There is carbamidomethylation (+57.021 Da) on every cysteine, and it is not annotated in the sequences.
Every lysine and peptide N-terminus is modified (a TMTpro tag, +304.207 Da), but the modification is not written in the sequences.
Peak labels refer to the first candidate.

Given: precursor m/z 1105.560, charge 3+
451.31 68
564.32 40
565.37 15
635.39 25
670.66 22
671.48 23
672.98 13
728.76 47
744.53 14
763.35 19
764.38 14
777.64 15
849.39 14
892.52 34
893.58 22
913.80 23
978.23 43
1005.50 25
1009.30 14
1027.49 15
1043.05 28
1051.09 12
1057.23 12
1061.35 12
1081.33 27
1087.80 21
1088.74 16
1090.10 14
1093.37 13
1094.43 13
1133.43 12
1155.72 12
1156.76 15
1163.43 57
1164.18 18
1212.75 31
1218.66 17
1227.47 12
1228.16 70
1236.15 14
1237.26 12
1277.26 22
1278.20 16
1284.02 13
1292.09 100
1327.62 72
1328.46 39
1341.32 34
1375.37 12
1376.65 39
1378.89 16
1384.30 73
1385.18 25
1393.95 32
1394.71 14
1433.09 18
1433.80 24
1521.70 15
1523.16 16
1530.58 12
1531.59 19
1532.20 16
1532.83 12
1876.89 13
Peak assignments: 451.31 = y1; 564.32 = y2; 565.37 = y2 13C; 635.39 = y3; 728.76 = b11-H3PO4++; 744.53 = b4; 763.35 = y4; 777.64 = b11++; 849.39 = b13-H3PO4++; 892.52 = y5; 893.58 = y5 13C; 978.23 = b15-H3PO4++; 1005.50 = y6; 1061.35 = y15++; 1155.72 = b17++; 1163.43 = b18-H3PO4++; 1227.47 = b19-H3PO4++; 1292.09 = b20-H3PO4++; 1327.62 = b21-H3PO4++; 1378.89 = y22-H3PO4++; 1433.09 = b22++; 1876.89 = y13
Likeliest peptide: RVPSPVSS(+79.97)EDDLQEEEQLEQAIK (low, 50%); or RVPSPVS(+79.97)SEDDLQEEEQLEQAIK (very low, 25%); or RVPS(+79.97)PVSSEDDLQEEEQLEQAIK (very low, 20%)
Species: Mus musculus
Neutral mass: 3313.658 Da

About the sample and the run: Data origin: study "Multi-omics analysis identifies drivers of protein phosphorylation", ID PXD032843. The biological source of the sample is Mus musculus. Recorded for this sample: strain: Collaborative Cross strains (mixed in multiplex); material: kidney; treatment: fasted 6 hours; extract: Fe-NTA phosphopeptide enrichment; multiplexed samples: male and female mice of 58 Collaborative Cross strains plus pooled reference. Protein cleavage by trypsin. The peptide ions were fragmented by CID. Fragment m/z values are accurate only to about 0.5.